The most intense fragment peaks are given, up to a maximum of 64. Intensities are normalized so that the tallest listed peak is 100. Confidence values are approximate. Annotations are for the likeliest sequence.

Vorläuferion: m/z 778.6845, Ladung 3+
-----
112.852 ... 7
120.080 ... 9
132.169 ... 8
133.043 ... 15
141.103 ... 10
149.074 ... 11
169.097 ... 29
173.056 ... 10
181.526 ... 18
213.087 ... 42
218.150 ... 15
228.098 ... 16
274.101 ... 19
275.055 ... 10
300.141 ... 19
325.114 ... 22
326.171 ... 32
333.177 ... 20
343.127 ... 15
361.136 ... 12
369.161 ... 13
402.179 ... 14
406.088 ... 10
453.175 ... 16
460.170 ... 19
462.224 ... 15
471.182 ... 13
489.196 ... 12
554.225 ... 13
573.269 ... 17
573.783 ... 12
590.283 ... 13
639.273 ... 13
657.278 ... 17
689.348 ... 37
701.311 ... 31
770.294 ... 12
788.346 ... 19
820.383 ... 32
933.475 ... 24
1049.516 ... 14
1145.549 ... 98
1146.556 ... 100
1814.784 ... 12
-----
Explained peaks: [(218.150, "y2 +AK"), (333.177, "y3 +D"), (462.224, "y4 +E"), (689.348, "y6 +NL"), (820.383, "y7 +M"), (933.475, "y8 +I"), (1145.549, "y10 +PD"), (573.269, "y10^2"), (173.056, "b2 +DG"), (274.101, "b3 +T"), (361.136, "b4 +S"), (489.196, "b5 +Q"), (657.278, "b7 +PA"), (402.179, "y7-17^2"), (343.127, "b4-18"), (471.182, "b5-18"), (639.273, "b7-18"), (141.103, "PA-28 internal"), (169.097, "PA internal"), (213.087, "PD internal"), (326.171, "PDI internal"), (460.170, "PAMC(+57.02) internal"), (701.311, "PAMC(+57.02)LQ internal"), (133.043, "C(cam) immonium"), (1146.556, "y10 13C")]
Top hit: DGTSQPAMC(+57.02)LQPDIMNLEDAK
ID confidence: 0.99
Formula: C95H156N26O36S3
Precursor error: -0.9 ppm
Backbone bonds with an ion: 12 of 20
Protein match: Pyrethroid hydrolase Ces2a (Ces2a, Q8QZR3)
Measured neutral mass: 2333.032 Da
Order not shown by the fragments: D1-G2, P6-A7, M8-Q11, P12-D13, N16-L17, A20-K21

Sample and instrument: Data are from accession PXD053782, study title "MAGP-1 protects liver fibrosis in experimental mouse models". Sample from Mus musculus. Sample details: material: liver extracellular matrix scaffold; genotype: wild type (Mfap2+/+ littermate); treatment: carbon tetrachloride (CCl4) injection; time: 8 weeks of CCl4; extract: decellularized insoluble matrix, in-solution digest. Proteins were cut into peptides with trypsin. For these measurements the instrument was LTQ Orbitrap Elite and fragmentation was done by HCD.